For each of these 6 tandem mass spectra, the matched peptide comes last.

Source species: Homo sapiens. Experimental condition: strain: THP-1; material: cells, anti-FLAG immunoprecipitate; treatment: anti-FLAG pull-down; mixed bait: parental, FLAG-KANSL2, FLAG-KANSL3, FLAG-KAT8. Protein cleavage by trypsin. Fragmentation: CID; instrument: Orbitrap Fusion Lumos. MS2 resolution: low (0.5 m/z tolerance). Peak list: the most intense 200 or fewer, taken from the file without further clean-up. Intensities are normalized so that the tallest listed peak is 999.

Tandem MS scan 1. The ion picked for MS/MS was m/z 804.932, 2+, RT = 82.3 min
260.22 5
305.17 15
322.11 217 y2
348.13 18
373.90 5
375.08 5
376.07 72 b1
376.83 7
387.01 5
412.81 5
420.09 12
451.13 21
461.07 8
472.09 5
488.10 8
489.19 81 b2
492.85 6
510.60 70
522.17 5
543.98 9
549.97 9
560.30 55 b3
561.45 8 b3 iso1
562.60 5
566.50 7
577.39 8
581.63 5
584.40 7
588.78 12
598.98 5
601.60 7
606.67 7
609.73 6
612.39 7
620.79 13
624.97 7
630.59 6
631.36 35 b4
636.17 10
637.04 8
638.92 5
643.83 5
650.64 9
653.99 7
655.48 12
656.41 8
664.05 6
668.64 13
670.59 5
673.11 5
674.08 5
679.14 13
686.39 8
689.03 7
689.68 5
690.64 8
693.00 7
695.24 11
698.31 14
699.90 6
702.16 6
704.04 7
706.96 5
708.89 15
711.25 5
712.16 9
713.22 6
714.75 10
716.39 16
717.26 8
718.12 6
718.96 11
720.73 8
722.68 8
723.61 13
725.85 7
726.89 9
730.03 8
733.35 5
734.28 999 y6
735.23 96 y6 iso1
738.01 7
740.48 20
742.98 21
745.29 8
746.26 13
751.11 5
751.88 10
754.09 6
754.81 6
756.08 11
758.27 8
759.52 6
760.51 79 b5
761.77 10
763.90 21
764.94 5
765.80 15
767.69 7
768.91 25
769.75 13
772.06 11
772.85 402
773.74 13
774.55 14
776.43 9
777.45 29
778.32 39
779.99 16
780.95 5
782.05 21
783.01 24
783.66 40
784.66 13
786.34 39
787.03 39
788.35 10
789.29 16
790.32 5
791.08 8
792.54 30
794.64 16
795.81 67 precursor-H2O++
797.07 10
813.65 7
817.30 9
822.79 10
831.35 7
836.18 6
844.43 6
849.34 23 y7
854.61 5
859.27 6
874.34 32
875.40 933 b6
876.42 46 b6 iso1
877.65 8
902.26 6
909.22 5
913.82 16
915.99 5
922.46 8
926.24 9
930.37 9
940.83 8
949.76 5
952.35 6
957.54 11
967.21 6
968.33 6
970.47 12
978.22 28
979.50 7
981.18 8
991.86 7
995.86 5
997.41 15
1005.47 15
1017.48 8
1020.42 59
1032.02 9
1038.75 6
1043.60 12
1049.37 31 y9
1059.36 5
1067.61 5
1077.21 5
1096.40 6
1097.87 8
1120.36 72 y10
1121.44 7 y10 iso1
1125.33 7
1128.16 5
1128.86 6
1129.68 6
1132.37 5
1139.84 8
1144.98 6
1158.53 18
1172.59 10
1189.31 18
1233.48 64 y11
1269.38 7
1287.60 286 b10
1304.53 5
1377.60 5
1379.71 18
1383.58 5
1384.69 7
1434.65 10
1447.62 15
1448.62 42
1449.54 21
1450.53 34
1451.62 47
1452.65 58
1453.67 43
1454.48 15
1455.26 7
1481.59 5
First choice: [TMTpro]-AIAAEDPSLDFR (prob. 99%)
Formula: C65[13C]7H114N16[15N]2O23 | Calculated monoisotopic mass: 1607.8480 Da | Protein match: KAT8 regulatory NSL complex subunit 1 (KANSL1, Q7Z3B3) | Order not fixed by the main ion series: P7-D10, F11-R12

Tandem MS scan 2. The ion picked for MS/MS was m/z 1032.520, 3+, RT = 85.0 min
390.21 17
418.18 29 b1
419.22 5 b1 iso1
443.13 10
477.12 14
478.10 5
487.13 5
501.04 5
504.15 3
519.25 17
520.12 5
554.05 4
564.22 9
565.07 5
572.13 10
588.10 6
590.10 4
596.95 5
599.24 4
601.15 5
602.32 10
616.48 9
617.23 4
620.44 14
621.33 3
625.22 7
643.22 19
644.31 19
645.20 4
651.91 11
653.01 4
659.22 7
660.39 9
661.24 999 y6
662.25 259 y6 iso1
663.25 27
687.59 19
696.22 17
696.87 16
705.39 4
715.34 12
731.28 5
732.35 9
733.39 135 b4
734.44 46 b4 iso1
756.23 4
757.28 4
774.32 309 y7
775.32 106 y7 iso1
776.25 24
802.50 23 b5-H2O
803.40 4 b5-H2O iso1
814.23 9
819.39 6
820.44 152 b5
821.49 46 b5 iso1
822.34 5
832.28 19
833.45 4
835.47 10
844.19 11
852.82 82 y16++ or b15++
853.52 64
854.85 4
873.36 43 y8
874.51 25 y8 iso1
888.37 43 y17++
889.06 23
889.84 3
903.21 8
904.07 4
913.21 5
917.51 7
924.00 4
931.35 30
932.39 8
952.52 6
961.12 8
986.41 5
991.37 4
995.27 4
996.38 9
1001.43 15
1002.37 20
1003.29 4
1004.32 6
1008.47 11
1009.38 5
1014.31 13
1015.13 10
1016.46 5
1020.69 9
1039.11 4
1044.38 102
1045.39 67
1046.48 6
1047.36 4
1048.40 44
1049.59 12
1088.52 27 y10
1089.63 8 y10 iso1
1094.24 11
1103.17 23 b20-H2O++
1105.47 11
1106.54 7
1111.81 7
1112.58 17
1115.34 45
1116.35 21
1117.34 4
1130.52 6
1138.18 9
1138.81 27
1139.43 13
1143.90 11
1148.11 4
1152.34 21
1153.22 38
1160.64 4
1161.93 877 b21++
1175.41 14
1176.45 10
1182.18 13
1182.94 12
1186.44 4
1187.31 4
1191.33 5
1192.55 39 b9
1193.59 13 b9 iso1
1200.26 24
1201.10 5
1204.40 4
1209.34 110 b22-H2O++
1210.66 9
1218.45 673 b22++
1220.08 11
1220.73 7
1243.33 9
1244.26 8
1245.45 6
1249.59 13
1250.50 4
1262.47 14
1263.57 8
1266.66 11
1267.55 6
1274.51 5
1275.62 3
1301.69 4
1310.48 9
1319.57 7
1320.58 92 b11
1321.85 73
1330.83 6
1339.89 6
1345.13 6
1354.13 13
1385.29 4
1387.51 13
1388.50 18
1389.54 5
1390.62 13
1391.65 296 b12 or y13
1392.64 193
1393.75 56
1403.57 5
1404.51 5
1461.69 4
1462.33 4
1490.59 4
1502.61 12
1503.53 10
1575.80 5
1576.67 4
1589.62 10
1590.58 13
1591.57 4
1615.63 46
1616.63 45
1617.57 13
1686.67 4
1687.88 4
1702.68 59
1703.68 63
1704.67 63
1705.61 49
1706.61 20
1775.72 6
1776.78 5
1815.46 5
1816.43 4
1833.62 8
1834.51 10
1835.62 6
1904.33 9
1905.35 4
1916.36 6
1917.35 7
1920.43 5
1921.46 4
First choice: [TMTpro]-ITTLSPMGSGAAPSEESSSQVLPSSSQR (prob. 99%)
Formula: C122[13C]7H216N34[15N]2O49S | Calculated monoisotopic mass: 3094.5413 Da | Protein match: KAT8 regulatory NSL complex subunit 3 (KANSL3, Q9P2N6) | Order not fixed by the main ion series: T2-L4, P6-S9, G10-A11, A12-S18, S19-Q20, P23-R28

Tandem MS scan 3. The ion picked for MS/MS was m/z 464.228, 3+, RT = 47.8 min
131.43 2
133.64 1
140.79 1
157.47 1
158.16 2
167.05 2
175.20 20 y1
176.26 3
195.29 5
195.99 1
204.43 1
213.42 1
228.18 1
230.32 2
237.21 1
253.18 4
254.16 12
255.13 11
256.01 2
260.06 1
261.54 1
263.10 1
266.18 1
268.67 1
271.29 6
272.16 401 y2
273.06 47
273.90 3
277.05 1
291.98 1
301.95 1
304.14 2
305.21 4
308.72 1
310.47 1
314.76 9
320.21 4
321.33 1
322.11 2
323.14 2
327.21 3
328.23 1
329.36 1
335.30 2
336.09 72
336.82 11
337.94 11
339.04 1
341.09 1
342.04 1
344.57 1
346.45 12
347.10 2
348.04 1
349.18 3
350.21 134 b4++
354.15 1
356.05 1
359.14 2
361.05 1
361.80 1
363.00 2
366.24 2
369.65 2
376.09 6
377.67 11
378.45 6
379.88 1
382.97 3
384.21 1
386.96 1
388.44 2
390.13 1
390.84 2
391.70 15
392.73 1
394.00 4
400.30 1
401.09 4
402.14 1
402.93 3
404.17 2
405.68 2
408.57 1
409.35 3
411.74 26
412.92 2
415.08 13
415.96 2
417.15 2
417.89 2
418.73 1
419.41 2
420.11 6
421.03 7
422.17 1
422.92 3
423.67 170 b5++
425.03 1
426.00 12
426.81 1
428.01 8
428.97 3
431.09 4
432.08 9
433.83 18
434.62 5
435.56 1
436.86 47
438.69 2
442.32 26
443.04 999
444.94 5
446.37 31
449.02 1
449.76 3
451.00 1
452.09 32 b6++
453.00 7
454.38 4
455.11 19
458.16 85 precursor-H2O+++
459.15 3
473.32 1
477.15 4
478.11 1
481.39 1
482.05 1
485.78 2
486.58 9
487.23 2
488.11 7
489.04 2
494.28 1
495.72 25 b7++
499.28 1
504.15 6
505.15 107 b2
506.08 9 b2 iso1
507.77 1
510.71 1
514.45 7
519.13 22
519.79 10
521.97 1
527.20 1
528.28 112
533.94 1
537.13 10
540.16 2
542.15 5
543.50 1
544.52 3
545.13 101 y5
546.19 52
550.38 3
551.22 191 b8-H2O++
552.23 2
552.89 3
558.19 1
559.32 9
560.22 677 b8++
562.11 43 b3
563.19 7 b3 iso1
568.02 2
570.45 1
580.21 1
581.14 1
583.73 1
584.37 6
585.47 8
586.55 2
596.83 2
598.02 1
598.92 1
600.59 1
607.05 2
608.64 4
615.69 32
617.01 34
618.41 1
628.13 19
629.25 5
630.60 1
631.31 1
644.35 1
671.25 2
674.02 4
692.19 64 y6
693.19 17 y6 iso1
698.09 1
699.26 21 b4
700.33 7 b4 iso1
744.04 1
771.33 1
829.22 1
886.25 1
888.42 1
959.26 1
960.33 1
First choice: [TMTpro]-AEGHM[Oxidation]GSEPR (prob. 99%)
Formula: C50[13C]7H92N16[15N]2O20S | Calculated monoisotopic mass: 1389.6632 Da | Protein match: KAT8 regulatory NSL complex subunit 3 (KANSL3, Q9P2N6) | Order not fixed by the main ion series: A1-E2

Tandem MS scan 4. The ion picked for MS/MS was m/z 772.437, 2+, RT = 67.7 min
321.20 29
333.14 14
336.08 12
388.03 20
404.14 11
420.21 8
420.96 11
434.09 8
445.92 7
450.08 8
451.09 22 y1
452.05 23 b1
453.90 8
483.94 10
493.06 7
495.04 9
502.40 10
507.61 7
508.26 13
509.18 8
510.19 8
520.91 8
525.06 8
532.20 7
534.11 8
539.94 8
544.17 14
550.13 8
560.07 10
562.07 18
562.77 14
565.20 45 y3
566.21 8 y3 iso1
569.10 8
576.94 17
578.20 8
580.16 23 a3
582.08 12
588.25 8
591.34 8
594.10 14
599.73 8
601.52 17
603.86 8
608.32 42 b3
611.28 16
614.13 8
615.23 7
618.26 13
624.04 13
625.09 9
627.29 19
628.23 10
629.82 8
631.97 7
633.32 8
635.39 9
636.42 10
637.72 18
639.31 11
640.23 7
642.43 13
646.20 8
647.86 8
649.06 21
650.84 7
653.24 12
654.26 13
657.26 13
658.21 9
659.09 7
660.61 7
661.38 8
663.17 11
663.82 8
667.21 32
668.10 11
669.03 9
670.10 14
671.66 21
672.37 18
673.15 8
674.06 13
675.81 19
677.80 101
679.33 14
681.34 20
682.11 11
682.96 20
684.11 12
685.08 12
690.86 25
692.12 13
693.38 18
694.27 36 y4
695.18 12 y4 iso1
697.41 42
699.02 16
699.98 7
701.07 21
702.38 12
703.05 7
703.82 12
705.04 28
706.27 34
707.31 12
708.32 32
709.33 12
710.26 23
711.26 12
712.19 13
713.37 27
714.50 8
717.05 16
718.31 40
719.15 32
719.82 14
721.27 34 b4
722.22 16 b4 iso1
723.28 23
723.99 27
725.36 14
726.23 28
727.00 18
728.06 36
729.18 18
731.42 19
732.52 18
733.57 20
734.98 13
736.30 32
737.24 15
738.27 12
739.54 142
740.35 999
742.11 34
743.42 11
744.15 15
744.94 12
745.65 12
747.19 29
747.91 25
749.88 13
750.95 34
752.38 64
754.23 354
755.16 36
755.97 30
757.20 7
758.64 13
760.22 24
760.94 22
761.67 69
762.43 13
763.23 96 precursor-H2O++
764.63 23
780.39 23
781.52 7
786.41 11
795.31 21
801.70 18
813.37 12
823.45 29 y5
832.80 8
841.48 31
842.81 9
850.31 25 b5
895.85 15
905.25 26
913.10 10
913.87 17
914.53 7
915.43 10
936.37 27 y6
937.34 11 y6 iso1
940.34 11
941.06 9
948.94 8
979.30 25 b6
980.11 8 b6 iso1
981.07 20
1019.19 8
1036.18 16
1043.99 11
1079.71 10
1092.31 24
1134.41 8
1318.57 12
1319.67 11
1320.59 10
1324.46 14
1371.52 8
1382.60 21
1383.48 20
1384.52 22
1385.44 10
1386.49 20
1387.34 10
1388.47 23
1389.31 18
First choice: [TMTpro]-M[Oxidation]GVLEEGGK[TMTpro] (prob. 90%)
Formula: C54[13C]14H116N12[15N]4O21S | Calculated monoisotopic mass: 1542.8573 Da | Protein match: G patch domain-containing protein 4 (GPATCH4, Q5T3I0) | Order not fixed by the main ion series: G2-V3

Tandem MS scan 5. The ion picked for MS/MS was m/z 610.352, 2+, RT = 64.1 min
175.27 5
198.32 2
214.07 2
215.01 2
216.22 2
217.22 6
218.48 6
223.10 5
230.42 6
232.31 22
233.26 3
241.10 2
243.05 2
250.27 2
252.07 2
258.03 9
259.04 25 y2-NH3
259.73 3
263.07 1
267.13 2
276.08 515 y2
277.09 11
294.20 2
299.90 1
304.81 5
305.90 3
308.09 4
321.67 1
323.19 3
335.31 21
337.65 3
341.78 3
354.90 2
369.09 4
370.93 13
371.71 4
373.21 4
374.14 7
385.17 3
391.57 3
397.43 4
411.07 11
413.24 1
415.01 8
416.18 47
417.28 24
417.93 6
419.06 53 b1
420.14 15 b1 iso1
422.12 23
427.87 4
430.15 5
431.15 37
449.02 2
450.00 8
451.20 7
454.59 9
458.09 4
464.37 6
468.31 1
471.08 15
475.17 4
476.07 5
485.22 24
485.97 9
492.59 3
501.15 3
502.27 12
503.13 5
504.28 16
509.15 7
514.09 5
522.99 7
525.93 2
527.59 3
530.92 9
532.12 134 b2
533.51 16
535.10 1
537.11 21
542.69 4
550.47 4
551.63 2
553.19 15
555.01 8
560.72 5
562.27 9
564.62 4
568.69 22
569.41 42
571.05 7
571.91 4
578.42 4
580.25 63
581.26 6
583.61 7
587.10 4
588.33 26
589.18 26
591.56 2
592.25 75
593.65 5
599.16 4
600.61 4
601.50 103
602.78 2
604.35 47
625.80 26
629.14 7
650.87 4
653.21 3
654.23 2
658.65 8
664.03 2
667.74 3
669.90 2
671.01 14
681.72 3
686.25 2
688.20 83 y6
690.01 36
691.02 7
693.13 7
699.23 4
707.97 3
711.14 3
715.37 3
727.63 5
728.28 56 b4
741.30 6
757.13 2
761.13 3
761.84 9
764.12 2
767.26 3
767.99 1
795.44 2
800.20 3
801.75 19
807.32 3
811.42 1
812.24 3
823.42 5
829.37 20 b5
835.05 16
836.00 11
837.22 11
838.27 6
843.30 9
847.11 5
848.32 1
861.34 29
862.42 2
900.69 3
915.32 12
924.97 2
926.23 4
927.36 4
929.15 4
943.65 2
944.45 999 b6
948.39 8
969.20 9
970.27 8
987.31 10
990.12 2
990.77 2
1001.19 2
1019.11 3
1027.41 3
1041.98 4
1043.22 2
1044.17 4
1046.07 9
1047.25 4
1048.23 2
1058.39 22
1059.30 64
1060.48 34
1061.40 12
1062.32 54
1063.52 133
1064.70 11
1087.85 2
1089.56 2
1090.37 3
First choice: [TMTpro]-NIPVTDTR (prob. 95%)
Formula: C46[13C]7H91N13[15N]2O17 | Calculated monoisotopic mass: 1218.6893 Da | Protein match: PHD finger protein 20 (PHF20, Q9BVI0) | Order not fixed by the main ion series: P3-V4, T7-R8

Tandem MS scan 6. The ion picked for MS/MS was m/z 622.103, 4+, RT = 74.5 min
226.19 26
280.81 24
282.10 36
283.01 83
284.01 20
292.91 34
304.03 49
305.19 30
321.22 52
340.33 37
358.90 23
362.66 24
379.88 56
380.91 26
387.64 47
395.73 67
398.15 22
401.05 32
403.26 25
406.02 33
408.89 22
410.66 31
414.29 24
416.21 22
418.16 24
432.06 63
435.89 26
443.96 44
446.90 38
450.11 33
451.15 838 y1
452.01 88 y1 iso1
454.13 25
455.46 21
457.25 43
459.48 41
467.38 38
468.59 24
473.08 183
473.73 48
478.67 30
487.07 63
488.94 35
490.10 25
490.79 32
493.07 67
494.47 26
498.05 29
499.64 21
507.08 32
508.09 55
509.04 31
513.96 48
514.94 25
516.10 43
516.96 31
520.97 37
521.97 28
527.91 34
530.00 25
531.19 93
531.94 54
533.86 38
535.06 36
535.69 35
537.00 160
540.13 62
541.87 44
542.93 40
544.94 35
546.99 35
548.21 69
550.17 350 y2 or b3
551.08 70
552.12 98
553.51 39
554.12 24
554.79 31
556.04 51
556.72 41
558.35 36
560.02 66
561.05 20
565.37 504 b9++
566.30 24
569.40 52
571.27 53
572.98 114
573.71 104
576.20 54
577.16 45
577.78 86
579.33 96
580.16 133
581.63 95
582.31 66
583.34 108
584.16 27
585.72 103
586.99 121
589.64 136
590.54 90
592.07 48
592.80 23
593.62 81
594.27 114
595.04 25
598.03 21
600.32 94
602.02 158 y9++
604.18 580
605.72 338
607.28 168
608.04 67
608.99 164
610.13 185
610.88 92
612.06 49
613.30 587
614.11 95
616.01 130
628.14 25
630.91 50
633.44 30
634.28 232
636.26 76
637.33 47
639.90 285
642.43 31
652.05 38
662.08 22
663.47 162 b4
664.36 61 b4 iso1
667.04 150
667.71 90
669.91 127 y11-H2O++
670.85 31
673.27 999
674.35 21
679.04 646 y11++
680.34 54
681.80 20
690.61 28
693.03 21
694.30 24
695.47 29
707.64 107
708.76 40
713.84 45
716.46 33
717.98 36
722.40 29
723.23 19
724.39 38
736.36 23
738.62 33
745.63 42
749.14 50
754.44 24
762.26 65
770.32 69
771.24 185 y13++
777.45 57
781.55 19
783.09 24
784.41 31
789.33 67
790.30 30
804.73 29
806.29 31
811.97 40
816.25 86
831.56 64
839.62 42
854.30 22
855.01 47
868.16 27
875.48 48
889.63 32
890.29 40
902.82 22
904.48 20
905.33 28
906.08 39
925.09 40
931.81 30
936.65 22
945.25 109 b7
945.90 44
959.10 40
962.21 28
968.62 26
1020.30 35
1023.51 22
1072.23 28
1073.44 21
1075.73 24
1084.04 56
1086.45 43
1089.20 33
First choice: [TMTpro]-TSGLPANPSPGPAPQATSVK[TMTpro] (prob. 90%)
Formula: C97[13C]14H183N25[15N]4O34 | Calculated monoisotopic mass: 2484.3833 Da | Protein match: KAT8 regulatory NSL complex subunit 3 (KANSL3, Q9P2N6) | Order not fixed by the main ion series: T1-L4, P5-N7, P8-S9, P10-G11, P12-V19